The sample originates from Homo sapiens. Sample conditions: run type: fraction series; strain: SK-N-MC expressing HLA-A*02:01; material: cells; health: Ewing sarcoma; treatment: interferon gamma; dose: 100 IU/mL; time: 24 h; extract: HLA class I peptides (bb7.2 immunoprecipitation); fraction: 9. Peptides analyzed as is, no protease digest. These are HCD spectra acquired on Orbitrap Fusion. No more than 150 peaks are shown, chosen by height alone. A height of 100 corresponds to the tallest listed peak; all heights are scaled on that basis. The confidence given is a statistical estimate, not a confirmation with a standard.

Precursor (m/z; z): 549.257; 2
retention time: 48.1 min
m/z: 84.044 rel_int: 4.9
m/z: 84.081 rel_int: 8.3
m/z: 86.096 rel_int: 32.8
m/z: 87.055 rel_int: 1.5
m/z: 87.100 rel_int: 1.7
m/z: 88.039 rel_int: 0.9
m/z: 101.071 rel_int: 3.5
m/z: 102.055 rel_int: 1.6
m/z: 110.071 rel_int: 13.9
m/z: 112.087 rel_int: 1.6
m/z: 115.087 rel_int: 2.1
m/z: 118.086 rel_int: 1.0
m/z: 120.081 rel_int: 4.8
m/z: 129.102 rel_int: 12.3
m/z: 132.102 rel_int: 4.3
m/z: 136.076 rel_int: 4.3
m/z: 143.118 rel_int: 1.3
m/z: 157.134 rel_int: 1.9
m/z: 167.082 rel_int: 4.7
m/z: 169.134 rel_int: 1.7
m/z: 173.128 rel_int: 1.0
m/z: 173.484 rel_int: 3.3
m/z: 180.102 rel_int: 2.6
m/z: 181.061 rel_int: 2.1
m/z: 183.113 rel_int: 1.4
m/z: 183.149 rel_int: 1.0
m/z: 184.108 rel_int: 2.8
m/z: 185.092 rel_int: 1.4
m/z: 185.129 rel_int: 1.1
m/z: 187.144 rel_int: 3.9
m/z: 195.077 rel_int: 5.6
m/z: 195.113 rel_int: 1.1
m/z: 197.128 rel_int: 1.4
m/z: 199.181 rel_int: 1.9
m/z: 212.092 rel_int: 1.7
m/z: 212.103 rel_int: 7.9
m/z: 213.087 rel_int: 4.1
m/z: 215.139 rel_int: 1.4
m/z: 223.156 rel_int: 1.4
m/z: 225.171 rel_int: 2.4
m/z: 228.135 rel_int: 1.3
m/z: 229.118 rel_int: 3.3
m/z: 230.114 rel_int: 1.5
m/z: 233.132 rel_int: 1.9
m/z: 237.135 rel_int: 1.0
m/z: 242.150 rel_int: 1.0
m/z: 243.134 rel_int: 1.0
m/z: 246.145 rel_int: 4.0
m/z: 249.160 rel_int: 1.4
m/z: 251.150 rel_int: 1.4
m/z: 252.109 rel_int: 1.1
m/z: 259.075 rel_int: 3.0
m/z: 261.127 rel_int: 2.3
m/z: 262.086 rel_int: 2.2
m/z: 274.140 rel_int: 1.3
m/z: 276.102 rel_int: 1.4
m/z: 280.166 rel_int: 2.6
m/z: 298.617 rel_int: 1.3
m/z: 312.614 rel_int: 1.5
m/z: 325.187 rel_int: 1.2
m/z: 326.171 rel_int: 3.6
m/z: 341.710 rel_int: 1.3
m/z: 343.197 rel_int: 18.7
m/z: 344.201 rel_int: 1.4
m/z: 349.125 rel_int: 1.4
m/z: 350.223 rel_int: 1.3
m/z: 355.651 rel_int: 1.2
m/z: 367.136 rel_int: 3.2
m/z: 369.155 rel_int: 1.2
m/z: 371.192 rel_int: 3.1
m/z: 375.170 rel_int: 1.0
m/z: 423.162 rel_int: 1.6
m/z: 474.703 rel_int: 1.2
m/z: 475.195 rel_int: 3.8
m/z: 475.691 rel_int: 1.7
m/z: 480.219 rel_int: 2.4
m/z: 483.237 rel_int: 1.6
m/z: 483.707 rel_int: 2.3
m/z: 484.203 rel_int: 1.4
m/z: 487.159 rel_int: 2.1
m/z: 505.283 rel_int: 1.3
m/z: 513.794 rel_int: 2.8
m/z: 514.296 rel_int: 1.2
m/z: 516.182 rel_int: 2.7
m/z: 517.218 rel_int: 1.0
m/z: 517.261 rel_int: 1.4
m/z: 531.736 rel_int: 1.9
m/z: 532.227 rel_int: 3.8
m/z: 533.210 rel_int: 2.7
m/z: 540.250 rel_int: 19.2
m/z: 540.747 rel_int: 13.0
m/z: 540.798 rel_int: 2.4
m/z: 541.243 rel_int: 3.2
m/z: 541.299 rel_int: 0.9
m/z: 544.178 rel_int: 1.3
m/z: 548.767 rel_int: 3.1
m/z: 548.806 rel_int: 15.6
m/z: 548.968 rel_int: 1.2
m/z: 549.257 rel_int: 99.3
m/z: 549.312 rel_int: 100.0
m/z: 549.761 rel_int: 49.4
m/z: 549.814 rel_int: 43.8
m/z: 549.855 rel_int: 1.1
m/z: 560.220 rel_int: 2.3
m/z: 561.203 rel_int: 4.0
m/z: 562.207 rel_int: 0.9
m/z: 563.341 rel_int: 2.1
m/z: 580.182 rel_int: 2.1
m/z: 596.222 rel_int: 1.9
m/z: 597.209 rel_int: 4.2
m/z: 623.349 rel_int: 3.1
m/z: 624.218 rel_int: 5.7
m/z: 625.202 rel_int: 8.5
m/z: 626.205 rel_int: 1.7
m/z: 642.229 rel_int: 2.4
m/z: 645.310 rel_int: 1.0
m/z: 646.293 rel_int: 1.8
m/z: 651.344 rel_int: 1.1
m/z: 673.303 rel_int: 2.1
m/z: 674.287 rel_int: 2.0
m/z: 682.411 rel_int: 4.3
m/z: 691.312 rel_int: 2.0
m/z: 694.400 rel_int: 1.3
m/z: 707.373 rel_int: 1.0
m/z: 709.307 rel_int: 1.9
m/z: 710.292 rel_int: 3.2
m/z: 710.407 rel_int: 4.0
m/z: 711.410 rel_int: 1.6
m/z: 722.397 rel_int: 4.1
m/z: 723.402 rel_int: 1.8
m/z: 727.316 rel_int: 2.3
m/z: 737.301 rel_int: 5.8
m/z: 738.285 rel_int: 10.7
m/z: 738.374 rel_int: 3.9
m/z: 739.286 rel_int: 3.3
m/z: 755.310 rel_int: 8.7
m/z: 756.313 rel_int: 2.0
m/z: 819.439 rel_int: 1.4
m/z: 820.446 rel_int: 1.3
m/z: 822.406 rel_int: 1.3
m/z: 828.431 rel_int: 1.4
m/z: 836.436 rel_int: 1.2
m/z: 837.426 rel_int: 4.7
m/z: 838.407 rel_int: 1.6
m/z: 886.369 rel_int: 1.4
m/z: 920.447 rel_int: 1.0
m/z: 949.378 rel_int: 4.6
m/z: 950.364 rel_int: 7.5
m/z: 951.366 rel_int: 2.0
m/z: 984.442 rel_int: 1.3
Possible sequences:
1) QM(+15.99)DNHLPNL (99%)
Chemical formula: C45H72N14O16S; Calculated monoisotopic mass: 1096.4971 Da; Explained intensity: 49%; Bonds covered: 5 of 8; Stretches of unproven order: Q1-M2, D3-H5
Ion assignments: 549.257 (p++), 549.761 (p++ M+1), 86.096 (L/I immonium), 540.250 (p-H2O++), 343.197 (y3+), 110.071 (H immonium), 540.747 (p-H2O++ M+1), 738.285 (b6-NH3+), 755.310 (b6+), 625.202 (b5-NH3+), 212.103 (b2-CH4SO+), 737.301 (b6-H2O+), 624.218 (b5-H2O+), 84.044 (Q-NH3 immonium), 949.378 (b8-NH3+), 132.102 (y1+), 246.145 (y2+), 475.195 (b8-NH3++), 326.171 (y3-NH3+), 101.071 (a1+), 739.286 (b6-NH3+ M+1), 229.118 (y2-NH3+), 541.243 (p-H2O++ M+2), 367.136 (int. DNH), 259.075 (b2-NH3+), 642.229 (b5+), 480.219 (int. DNHL), 727.316 (a6+), 483.707 (b8++), 487.159 (b4-H2O+), 691.312 (b6-CH4SO+), 756.313 (b6+ M+1), 475.691 (b8-NH3++ M+1), 87.100 (L/I immonium M+1), 626.205 (b5-NH3+ M+1), 87.055 (N immonium), 312.614 (b5-H2O++), 251.150 (int. HL), 223.156 (int. HL-CO), 344.201 (y3+ M+1), 276.102 (b2+), 822.406 (y7+), 228.135 (y2-H2O+), 474.703 (b8-H2O++), 325.187 (y3-H2O+), 369.155 (b6-H2O++), 252.109 (int. NH), 88.039 (D immonium)